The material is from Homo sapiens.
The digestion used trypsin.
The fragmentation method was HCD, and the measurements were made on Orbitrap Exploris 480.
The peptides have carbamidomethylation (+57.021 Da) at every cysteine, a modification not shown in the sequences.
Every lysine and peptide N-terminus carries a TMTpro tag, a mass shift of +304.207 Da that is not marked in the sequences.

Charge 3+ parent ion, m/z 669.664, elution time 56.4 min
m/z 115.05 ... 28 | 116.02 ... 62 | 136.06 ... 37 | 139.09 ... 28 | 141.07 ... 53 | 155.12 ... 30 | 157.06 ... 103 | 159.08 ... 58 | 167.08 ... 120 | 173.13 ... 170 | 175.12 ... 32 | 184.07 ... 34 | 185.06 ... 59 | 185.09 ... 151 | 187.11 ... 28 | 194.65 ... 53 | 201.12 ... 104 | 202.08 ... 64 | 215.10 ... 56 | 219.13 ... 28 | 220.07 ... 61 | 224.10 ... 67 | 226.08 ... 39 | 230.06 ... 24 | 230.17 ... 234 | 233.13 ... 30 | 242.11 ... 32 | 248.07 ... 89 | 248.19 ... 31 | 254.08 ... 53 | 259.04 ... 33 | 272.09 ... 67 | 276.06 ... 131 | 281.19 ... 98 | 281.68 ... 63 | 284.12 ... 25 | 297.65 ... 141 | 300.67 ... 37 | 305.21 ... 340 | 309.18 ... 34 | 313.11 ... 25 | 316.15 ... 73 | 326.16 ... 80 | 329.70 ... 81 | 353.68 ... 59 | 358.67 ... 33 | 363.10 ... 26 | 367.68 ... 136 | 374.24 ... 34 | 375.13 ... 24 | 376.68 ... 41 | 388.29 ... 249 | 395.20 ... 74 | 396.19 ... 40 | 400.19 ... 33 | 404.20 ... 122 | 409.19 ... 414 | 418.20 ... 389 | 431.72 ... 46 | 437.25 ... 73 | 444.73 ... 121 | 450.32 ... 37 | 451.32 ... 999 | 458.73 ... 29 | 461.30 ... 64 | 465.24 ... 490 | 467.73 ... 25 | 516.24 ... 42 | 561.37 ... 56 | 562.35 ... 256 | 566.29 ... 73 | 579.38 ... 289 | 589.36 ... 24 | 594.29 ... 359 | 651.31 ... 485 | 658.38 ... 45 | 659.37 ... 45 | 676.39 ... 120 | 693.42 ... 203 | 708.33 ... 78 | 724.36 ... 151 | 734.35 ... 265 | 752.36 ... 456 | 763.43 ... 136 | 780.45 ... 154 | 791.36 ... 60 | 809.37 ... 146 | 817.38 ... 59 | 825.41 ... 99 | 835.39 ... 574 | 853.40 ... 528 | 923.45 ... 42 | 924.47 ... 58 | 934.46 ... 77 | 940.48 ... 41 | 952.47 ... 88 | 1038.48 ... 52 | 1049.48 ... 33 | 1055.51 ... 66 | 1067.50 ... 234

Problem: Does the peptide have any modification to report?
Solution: No.

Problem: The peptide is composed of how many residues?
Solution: 12 residues.

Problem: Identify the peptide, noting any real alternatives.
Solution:
1) CEGTTVDCSNQK	high

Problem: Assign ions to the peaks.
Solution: y1 (451.32), y2 (579.38), y3 (693.42), y4 (780.45), y5 (940.48), y6 (1055.51), b1 (465.24), b2 (594.29), b3 (651.31), b4 (752.36), b5 (853.40), b6 (952.47), b7 (1067.50), y2-H2O (561.37), y2-NH3 (562.35), y2-NH3(2+) (281.68), y3-NH3 (676.39), y4-NH3 (763.43), y5-NH3 (923.45), y6-NH3 (1038.48), b4-H2O (734.35), b5-H2O (835.39), b6-H2O (934.46), b7-H2O (1049.48), a1 (437.25), a2 (566.29), a4 (724.36), a5 (825.41), a6 (924.47), internal-GT-H2O (141.07), internal-GT (159.08), internal-TV-CO (173.13), internal-SN-H2O (184.07), internal-VD-CO (187.11), internal-TV (201.12), internal-SN (202.08), internal-VD (215.10), internal-CS-CO (220.07), internal-CS-H2O (230.06), internal-CS (248.07), internal-DC (276.06), internal-TVD (316.15), internal-DCS (363.10), internal-VDC (375.13), whole tag (305.21)

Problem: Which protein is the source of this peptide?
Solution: Slit homolog 2 protein (SLIT2, O94813), residues 512 to 523.